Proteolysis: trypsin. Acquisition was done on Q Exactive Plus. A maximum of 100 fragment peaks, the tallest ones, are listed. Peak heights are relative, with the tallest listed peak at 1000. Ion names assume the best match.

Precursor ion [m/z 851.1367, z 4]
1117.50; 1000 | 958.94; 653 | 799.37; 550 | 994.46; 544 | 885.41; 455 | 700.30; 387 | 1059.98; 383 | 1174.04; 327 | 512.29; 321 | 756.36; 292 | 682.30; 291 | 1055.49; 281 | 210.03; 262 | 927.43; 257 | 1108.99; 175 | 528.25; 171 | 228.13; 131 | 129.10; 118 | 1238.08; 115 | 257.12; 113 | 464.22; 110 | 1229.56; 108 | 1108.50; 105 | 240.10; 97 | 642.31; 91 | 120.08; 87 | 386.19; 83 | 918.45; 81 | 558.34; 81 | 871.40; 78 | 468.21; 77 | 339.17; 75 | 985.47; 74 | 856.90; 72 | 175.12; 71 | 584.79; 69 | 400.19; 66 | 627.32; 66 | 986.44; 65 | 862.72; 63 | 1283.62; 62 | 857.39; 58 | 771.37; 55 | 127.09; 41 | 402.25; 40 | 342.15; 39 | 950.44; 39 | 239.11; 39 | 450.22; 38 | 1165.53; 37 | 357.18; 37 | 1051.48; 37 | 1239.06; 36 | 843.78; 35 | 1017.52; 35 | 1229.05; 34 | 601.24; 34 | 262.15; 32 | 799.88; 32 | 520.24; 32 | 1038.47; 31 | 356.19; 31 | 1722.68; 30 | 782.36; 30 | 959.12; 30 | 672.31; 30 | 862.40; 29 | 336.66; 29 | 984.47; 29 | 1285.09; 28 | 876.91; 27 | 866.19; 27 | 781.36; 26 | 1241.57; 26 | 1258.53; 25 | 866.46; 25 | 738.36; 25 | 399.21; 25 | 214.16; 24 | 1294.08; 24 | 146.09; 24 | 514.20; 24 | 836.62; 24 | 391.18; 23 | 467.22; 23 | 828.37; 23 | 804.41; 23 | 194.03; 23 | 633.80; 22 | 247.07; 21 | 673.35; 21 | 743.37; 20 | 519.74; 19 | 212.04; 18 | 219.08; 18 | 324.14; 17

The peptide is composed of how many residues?
Peptide length = 30 residues.

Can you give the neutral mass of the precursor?
From (m/z − 1.00728) × 4 we get 3400.518 Da.

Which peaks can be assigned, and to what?
120.08 is immonium F, 175.12 is y1, 219.08 is internal DM-CO, 228.13 is internal VQ, 247.07 is internal DM, 257.12 is internal QQ, 262.15 is y2, 324.14 is b3-H2O, 342.15 is b3, 356.19 is internal VQQ, 357.18 is internal QID, 391.18 is b8-H2O²⁺, 399.21 is y3, 400.19 is b8²⁺, 464.22 is b9²⁺, 512.29 is y4, 514.20 is b5, 519.74 is b10-NH3²⁺, 528.25 is b10²⁺, 584.79 is b11²⁺, 601.24 is b6, 627.32 is y5, 633.80 is b12-NH3²⁺, 642.31 is b12²⁺, 672.31 is a7, 682.30 is b7-H2O, 700.30 is b7, 738.36 is y6-H2O, 756.36 is y6, 781.36 is b8-H2O, 799.37 is b8, 799.88 is y13²⁺, 856.90 is y14²⁺, 871.40 is y7, 876.91 is y15-NH3²⁺, 885.41 is y15²⁺, 927.43 is b9, 950.44 is y16-NH3²⁺, 958.94 is y16²⁺, 984.47 is y8, 985.47 is y17-H2O²⁺, 994.46 is y17²⁺, 1038.47 is b10-NH3, 1051.48 is y18-NH3²⁺, 1055.49 is b10, 1059.98 is y18²⁺, 1108.50 is y19-H2O²⁺, 1108.99 is y19-NH3²⁺, 1117.50 is y19²⁺, 1165.53 is y20-NH3²⁺, 1174.04 is y20²⁺, 1229.05 is y21-H2O²⁺, 1229.56 is y21-NH3²⁺, 1238.08 is y21²⁺, 1241.57 is y10, 1283.62 is b12

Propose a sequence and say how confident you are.
GFHGDSVVQQIDMAFGNSNRQEIDEDLHSR (fairly high)

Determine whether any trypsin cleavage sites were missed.
Missed sites: 1, after R20.

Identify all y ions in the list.
y1, y2, y3, y4, y5, y6, y7, y8, y10, y13, y14, y15, y16, y17, y18, y19, y20 and y21.

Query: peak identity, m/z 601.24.
m/z 601.24 is labelled b6, which refers to the first 6 residues (GFHGDS), charge 1+.

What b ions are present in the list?
b3, b5, b6, b7, b8, b9, b10, b11 and b12.